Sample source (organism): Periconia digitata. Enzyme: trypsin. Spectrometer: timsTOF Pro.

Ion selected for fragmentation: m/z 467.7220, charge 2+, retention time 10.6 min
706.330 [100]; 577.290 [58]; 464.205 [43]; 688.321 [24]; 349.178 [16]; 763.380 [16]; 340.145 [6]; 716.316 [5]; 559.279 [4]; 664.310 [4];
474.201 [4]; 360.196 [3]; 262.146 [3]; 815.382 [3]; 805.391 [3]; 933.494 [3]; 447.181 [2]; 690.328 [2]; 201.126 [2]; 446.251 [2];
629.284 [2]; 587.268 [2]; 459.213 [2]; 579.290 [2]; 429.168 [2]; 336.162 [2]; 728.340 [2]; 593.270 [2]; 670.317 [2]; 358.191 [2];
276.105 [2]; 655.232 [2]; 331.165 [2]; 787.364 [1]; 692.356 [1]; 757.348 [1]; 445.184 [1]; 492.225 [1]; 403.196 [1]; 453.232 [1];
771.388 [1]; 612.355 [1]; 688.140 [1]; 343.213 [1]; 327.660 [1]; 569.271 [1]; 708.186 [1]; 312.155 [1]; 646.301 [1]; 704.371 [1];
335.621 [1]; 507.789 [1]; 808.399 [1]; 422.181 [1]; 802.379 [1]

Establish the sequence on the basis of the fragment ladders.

The precursor is at m/z 467.7220, its charge is 2+, and its neutral mass is 933.429 Da.

y ions, from the C-terminus, starting at water plus a proton (19.018):
y2 262.146: +243.128 = possibly D + K, or R + S (order not shown)
y3 349.178: +87.032 = S
y4 464.205: +115.027 = D
y5 577.290: +113.085 = L/I
y6 706.330: +129.040 = E
y7 805.391: +99.061 = V
What is left from the last y ion to MH+: 129.05 = E

Together the steps give EVELDS[243.128], with each open stretch written as its mass. L stands for leucine or isoleucine, which have the same mass.

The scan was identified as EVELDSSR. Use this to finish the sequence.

243.128: SR, 243.133 by calculation
Calculated mass 933.440 Da; observed 933.429 Da.

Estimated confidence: firm
Fragment ions:
  262.146 y(2)
  349.178 y(3)
  464.205 y(4)
  577.290 y(5)
  706.330 y(6)
  805.391 y(7)
  403.196 y(7)^2+
  331.165 y(3)-H2O
  447.181 y(4)-NH3
  559.279 y(5)-H2O
  688.321 y(6)-H2O
  340.145 b(3)-H2O
  453.232 b(4)-H2O
  201.126 a(2)
  459.213 parent-NH3^2+
  445.184 ELDS internal